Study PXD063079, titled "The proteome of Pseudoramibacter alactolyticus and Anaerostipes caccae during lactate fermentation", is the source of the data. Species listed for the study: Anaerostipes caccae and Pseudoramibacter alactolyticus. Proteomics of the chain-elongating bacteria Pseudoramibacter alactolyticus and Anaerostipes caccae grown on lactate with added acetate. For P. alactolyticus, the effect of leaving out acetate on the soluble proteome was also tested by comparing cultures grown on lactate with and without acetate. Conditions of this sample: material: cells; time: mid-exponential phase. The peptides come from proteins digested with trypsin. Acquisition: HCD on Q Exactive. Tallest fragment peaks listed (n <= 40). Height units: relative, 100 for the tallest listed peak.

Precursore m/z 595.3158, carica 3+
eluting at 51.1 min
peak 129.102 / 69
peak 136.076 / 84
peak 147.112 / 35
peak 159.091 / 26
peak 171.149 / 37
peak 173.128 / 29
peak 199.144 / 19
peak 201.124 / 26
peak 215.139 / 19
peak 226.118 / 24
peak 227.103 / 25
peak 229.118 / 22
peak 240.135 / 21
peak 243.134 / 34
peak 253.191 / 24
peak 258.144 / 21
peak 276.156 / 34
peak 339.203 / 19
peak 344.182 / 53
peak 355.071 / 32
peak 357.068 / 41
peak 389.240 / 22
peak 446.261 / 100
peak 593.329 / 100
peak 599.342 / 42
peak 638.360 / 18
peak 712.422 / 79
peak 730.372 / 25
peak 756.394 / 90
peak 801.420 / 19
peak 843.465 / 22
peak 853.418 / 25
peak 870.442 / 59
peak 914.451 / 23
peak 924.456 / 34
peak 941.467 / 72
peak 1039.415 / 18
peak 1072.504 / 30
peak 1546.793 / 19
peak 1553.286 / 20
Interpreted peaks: y1 at 147.112 | y2 at 276.156 | y3 at 389.240 | y4 at 446.261 | y5 at 593.329 | y6 at 756.394 | y7 at 870.442 | y8 at 941.467 | y9 at 1072.504 | b2 at 229.118 | b5 at 599.342 | b6 at 712.422 | b7 at 843.465 | y1-H2O at 129.102 | y2-H2O at 258.144 | y7-NH3 at 853.418 | y8-NH3 at 924.456 | b3-H2O at 339.203 | a2 at 201.124 | internal-IE-CO at 215.139 | internal-IE at 243.134 | imm. Y at 136.076
Peptide candidates:
#1 IDKIELMANYFGIEK (confident)
Mods: none | Formula: C82H130N18O24S | Calculated mass: 1782.9226 Da | Precursor error: +1.7 ppm | Explained intensity: 69% | Bond coverage: 11 of 14 | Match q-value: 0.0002 | Order not shown by the fragments: I1-D2, K3-E5